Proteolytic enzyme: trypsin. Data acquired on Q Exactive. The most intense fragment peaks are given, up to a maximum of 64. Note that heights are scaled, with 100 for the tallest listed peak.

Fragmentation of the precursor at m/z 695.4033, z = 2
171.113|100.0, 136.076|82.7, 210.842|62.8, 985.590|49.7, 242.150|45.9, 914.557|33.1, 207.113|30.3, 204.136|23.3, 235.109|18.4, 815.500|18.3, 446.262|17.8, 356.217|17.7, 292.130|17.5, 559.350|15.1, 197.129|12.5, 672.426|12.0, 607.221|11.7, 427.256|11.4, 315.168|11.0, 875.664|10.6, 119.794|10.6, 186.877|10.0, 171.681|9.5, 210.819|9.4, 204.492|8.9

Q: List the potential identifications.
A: LGAYAVE[Methyl]LLLEGK
Probability correct: 90%
Also possible: none found

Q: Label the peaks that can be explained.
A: 171.113 b2, 136.076 immonium Y, 985.590 y9, 242.150 b3, 914.557 y8, 207.113 int AY-CO, 204.136 y2, 235.109 int AY, 815.500 y7, 446.262 y4, 356.217 int VE[Methyl]L, 292.130 int GAY, 559.350 y5, 672.426 y6, 427.256 int AVE[Methyl]L, 315.168 y3-H2O

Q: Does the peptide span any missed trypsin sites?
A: No.

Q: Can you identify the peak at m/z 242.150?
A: m/z 242.150 corresponds to b3, i.e. the first 3 residues (LGA), charge 1+.

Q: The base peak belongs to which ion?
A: m/z 171.113: b2, the first 2 residues (LG), charge 1+.

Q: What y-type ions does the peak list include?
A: y2, y4, y5, y6, y7, y8 and y9.